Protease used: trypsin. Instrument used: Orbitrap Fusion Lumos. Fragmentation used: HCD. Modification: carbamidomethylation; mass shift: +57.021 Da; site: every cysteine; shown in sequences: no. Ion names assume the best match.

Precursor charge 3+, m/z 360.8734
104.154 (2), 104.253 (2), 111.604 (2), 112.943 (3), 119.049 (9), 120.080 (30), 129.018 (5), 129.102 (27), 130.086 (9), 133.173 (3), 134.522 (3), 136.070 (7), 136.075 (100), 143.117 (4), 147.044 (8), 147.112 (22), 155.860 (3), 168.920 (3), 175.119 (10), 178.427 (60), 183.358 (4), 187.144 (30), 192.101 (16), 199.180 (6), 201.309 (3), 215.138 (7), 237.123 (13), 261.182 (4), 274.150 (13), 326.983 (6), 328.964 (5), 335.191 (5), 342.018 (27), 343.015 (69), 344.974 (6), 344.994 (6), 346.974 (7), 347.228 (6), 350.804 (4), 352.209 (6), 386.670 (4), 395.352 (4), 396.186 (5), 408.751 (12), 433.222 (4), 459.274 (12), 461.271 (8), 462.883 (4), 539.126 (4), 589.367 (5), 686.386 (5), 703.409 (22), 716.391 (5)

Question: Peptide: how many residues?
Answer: It contains 9 residues.

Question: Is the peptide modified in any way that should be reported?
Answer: No, there is none to report.

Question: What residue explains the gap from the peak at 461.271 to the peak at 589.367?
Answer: Subtraction gives 128.096, which matches the residue mass of lysine (K) (128.095).

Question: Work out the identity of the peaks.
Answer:
  147.11 y1 +K
  347.23 y3 +SL
  461.27 y4 +N
  589.37 y5 +K
  703.41 y6 +N
  352.21 y6(2+)
  408.75 y7(2+) +L
  459.27 y8(2+) +T
  129.10 y1-H2O
  130.09 y1-NH3
  686.39 y6-NH3
  237.12 a2
  136.08 immonium Y

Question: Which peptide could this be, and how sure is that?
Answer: YTLNKNSLK
Estimated confidence: 0.99

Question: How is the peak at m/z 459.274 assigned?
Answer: That peak, m/z 459.274, is y8(2+): the last 8 residues (TLNKNSLK), charge 2+.